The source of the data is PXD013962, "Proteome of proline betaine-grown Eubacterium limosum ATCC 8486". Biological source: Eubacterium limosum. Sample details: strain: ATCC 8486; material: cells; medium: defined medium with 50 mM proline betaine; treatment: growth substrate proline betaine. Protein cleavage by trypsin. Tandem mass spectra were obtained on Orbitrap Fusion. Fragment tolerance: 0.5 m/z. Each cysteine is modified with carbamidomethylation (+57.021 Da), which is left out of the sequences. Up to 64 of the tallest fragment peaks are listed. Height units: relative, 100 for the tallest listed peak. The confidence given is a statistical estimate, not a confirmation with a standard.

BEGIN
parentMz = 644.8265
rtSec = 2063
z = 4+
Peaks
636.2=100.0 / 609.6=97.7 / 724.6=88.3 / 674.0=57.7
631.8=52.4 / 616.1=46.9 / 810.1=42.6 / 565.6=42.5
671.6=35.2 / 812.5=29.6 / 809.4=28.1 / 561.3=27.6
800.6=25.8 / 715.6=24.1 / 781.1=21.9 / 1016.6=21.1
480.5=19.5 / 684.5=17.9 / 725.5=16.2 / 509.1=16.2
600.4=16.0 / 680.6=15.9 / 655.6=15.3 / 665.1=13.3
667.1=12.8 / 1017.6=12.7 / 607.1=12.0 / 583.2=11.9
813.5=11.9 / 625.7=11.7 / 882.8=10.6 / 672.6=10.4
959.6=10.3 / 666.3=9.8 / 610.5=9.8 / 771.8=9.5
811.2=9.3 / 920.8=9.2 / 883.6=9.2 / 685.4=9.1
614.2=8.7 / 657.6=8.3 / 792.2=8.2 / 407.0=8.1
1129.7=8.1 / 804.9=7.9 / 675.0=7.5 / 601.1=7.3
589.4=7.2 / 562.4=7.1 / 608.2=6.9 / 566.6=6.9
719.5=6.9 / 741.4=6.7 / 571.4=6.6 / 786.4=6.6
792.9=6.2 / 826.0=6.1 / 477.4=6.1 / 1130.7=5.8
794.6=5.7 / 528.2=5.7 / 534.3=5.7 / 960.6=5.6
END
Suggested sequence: LASGELLGAFGLTEPGAGTDASGQQTK [90%]
Mods: none
Theoretical neutral mass: 2575.2766 Da
Precursor error: +0.1 ppm
Bonds covered: 12 of 26
Protein: Acyl-CoA dehydrogenase (B2M23_01180, A0AAC9W1U1)
Protein positions: 114-140
Organism: Eubacterium limosum
Neutral mass: 2575.277 Da
Order taken from the database: L1-L6, P15-A17, G18-D20, A21-S22, G23-K27
Explained peaks: 561.3: y5; 562.4: y5 isotope; 565.6: b12^2+; 571.4: b6; 607.1: b13-18^2+; 609.6: y13^2+; 616.1: b13^2+; 671.6: b14-18^2+; 674.0: y14^2+; 680.6: b14^2+; 684.5: b7; 685.4: b7 isotope; 719.5: y7; 724.6: y15^2+; 741.4: b8; 781.1: y16^2+; 792.9: b17^2+; 794.6: b9-18; 809.4: y17^2+; 812.5: b9; 813.5: b9 isotope; 959.6: b10; 960.6: b10 isotope; 1016.6: b11; 1017.6: b11 isotope; 1129.7: b12; 1130.7: b12 isotope